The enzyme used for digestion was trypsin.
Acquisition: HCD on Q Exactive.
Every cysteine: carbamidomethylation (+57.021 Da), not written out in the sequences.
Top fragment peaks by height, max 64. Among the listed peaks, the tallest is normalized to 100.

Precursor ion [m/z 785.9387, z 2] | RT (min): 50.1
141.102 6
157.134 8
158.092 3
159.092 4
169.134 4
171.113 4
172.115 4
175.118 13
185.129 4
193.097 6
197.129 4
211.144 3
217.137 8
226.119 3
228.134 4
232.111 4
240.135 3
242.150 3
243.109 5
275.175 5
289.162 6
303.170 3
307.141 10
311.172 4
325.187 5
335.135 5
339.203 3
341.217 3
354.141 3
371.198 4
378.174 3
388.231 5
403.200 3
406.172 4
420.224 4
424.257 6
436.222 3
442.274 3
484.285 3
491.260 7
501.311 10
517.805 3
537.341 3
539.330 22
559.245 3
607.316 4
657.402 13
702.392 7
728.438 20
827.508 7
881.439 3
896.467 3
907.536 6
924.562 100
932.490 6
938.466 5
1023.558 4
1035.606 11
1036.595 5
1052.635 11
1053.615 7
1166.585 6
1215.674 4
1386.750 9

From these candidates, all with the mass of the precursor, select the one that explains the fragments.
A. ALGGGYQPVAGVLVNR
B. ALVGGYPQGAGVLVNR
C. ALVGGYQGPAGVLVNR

ALGGGYQPVAGVLVNR, option A. Count the b and y ions that match: 13 for A, 9 for B and 9 for C.

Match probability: 0.99
Interpreted peaks: y9 924.562 | y7 728.438 | y1 175.118 | y6 657.402 | y10 1052.635 | y10-NH3 1035.606 | y4 501.311 | y14 1386.750 | a2 157.134 | y8 827.508 | y2 289.162 | y9-NH3 907.536 | internal PVAGV 424.257 | internal QPV 325.187 | y3 388.231 | internal GGGY 335.135 | b2 185.129 | internal PV-CO 169.134 | internal GGYQ 406.172 | internal LGG 228.134 | internal LG 171.113 | y11 1215.674 | internal PV 197.129 | y3-NH3 371.198 | internal AGVL 341.217 | y4-NH3 484.285 | b10-H2O 896.467 | b3 242.150 | internal PVAGVL 537.341 | internal QP 226.119 | y1-NH3 158.092